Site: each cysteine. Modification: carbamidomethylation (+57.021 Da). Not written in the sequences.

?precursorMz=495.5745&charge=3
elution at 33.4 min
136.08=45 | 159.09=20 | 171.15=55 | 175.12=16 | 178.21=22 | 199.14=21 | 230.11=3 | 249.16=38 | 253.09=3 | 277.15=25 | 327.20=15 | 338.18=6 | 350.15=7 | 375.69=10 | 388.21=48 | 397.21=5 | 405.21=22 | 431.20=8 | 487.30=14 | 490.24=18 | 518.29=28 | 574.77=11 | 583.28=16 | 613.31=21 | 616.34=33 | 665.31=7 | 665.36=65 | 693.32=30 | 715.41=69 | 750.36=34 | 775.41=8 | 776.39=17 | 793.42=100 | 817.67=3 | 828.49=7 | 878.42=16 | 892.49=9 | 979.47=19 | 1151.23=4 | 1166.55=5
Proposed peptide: VGYWTQHFQYR [99%]
Formula: C71H93N19O17
Theoretical neutral mass: 1483.6997 Da
Error: +1.3 ppm
Explained intensity: 30%
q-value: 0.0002
From protein: Carbon starvation protein CstA (cstA, I7FIQ9)
Species: Mycolicibacterium smegmatis
Residues the ladder does not order: G2-Y3, F8-Q9
Explained peaks:
136.08=45 Imm-Y | 159.09=20 Imm-W | 171.15=55 none | 175.12=16 y1 | 178.21=22 none | 199.14=21 none | 230.11=3 none | 249.16=38 none | 253.09=3 none | 277.15=25 none | 327.20=15 none | 338.18=6 y2 | 350.15=7 none | 375.69=10 y5^2+ | 388.21=48 none | 397.21=5 none | 405.21=22 none | 431.20=8 y6-NH3^2+ | 487.30=14 none | 490.24=18 y7^2+ | 518.29=28 none | 574.77=11 y8-NH3^2+ | 583.28=16 y8^2+ | 613.31=21 y4 | 616.34=33 none | 665.31=7 none | 665.36=65 none | 693.32=30 y10^2+ | 715.41=69 none | 750.36=34 y5 | 775.41=8 none | 776.39=17 none | 793.42=100 none | 817.67=3 none | 828.49=7 none | 878.42=16 y6 | 892.49=9 none | 979.47=19 y7 | 1151.23=4 none | 1166.55=5 none

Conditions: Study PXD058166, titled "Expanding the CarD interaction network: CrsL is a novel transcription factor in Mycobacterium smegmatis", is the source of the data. Sample from Mycolicibacterium smegmatis. Experimental condition: material: cells; genotype: wild type (untagged); time: stationary phase (24 h); medium: Middlebrook 7H9 with 0.2% glycerol and 0.05% Tween 80; extract: anti-FLAG immunoprecipitation eluate. The proteins had been digested by trypsin. Note that the data were acquired on Orbitrap Fusion Lumos with HCD fragmentation.